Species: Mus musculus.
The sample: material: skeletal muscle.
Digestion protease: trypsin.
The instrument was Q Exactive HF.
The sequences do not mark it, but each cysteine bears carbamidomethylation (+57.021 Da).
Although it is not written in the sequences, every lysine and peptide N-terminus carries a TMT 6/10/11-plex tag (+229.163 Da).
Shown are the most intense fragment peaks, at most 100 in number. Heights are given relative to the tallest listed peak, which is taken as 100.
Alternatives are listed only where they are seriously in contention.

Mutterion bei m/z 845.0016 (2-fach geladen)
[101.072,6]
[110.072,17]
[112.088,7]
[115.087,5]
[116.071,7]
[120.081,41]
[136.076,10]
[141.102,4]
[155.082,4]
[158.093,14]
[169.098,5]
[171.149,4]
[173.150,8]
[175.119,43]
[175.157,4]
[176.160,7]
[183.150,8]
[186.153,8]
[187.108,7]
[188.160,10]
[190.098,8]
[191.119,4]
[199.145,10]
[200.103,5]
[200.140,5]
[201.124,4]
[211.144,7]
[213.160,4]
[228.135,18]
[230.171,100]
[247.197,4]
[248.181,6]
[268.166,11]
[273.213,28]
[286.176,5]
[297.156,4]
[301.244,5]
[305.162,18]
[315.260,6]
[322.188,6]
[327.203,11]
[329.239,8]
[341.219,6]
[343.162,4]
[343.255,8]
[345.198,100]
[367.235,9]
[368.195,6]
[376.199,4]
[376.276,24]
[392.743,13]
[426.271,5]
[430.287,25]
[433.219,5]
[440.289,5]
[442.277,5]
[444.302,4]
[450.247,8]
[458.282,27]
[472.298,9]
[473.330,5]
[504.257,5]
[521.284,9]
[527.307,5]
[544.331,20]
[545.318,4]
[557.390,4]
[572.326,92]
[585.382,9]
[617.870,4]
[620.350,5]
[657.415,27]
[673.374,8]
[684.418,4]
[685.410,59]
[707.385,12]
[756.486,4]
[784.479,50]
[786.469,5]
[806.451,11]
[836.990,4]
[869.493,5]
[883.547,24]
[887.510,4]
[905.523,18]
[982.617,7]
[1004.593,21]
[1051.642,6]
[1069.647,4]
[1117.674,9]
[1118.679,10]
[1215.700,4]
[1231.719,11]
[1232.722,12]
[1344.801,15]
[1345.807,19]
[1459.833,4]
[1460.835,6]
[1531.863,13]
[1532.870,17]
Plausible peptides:
1) DLNIVVVSVAGAFR - 0.99
Precursor mass error: +3.7 ppm | Bonds covered: 12 of 13 | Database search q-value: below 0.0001 | Source protein: Atlastin-2 (Atl2, Q6PA06) | Residues: 91-104 | Precursor neutral mass: 1687.989 Da
Fragment matches: 345.20: b1 | 230.17: cleaved tag | 572.33: b3 | 685.41: b4 | 784.48: b5 | 175.12: y1 | 120.08: immonium F | 657.42: a4 | 458.28: b2 | 430.29: a2 | 883.55: b6 | 1004.59: y10 | 544.33: a3 | 1345.81: y13+i | 228.14: int LN | 305.16: y2-17 | 905.52: y9 | 1344.80: y13 | 158.09: y1-17 | 707.39: y7 | 1232.72: y12+i | 806.45: y8 | 1231.72: y12 | 268.17: int VVS-18 | 327.20: int NIV | 199.15: int VV | 1118.68: y11+i | 521.28: y5 | 1117.67: y11 | 450.25: y4 | 982.62: b7 | 187.11: int VS | 112.09: immonium R-17 | 1051.64: b8-18 | 322.19: y2 | 341.22: int LNI | 426.27: int NIVV | 504.26: y5-17 | 286.18: int VVS | 440.29: int LNIV | 200.10: int AGA | 620.35: y6 | 200.14: int LN-28 | 169.10: int VS-18 | 433.22: y4-17 | 171.15: int VV-28 | 376.20: y3-17 | 756.49: a5 | 1069.65: b8 | 887.51: y9-18 | 213.16: int IV